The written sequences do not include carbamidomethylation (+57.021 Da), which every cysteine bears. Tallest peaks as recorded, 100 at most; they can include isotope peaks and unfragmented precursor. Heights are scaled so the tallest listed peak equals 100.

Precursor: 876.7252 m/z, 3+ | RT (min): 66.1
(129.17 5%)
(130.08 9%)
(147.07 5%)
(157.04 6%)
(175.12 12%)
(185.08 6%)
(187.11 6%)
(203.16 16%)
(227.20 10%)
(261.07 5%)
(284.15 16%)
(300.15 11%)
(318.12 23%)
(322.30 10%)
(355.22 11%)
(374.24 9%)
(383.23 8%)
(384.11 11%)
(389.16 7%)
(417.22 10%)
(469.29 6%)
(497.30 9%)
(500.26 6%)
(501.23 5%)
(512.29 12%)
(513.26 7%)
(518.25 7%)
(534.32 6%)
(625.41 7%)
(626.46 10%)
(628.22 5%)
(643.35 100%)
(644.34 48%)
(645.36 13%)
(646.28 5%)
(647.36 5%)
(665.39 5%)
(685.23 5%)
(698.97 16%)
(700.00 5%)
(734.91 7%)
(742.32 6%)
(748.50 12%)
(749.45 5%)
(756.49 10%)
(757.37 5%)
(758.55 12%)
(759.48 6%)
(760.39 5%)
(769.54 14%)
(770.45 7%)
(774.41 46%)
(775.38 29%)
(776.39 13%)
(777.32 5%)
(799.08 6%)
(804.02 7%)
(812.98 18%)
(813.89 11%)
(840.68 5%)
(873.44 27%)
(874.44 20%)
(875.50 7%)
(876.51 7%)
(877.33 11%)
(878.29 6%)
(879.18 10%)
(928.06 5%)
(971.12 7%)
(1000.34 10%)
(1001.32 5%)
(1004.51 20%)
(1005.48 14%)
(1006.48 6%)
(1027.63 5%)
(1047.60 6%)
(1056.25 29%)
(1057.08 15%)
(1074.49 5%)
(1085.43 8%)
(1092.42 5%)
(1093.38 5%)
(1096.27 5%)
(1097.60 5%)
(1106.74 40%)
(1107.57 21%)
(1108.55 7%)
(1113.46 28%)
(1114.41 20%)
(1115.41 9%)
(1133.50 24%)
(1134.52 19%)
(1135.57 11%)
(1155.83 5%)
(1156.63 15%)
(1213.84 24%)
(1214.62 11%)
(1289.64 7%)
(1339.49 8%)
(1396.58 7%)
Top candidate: unknown
Observed mass: 2627.154 Da

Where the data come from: Enzyme used for proteolysis: trypsin. Fragmentation: HCD; instrument: Orbitrap Fusion. Fragment m/z values are accurate only to about 0.5.